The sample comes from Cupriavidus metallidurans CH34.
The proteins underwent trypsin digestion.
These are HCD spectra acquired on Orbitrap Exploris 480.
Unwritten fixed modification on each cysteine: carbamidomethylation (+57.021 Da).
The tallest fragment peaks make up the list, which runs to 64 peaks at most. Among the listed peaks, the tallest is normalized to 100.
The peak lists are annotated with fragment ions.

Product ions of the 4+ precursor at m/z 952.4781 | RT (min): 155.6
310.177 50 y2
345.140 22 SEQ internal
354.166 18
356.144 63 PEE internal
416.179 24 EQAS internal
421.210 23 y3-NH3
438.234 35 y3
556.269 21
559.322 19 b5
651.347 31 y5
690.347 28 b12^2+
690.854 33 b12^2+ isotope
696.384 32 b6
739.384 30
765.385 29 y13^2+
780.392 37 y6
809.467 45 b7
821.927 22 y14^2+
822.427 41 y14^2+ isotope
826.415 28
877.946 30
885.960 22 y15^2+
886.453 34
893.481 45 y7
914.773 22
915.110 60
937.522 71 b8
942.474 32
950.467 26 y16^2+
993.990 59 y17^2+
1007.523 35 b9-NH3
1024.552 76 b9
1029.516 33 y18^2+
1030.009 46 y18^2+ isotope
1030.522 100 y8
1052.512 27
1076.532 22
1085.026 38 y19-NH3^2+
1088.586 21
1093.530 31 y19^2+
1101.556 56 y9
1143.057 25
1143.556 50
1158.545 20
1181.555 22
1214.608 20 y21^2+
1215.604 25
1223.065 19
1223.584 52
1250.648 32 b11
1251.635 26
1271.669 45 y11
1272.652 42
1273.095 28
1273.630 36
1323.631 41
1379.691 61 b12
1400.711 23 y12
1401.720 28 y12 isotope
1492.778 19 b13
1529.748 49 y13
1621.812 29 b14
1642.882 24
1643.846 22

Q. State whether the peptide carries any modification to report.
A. None.

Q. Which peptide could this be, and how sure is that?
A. VVFNVHIQSPEELEQASEQIEEGLAHLENVQYK (prob. 99%)

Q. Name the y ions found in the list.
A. y2, y3, y5, y6, y7, y8, y9, y11, y12, y13, y14, y15, y16, y17, y18, y19 and y21.

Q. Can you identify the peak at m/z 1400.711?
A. m/z 1400.711, ion y12, the last 12 residues (EGLAHLENVQYK), charge 1+.